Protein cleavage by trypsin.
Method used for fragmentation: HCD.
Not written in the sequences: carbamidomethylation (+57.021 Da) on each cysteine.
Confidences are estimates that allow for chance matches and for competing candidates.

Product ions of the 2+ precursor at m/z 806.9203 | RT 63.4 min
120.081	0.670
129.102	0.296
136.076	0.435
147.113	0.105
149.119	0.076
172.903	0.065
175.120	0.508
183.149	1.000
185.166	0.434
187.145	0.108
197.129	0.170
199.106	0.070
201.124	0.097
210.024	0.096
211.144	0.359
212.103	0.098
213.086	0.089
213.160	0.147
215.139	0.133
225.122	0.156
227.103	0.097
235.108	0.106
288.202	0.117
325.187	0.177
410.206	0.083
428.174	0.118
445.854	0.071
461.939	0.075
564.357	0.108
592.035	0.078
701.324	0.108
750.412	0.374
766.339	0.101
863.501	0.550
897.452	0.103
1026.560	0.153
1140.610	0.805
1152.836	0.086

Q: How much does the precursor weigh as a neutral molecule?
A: A neutral mass of 1611.826 Da follows from (m/z − 1.00728) × 2.

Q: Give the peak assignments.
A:
* 175.120 = y1+ +R
* 288.202 = y2+ +I
* 564.357 = y4+ +YL
* 750.412 = y6+ +GE
* 863.501 = y7+ +L
* 1026.560 = y8+ +Y
* 1140.610 = y9+ +N
* 235.108 = a2+
* 183.149 = int(PI-CO)
* 211.144 = int(PI)
* 213.086 = int(DP)
* 325.187 = int(PIN)
* 120.081 = immonium F
* 136.076 = immonium Y

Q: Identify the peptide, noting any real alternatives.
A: FDPINYLGEYLIR
Confidence: almost certain, 99%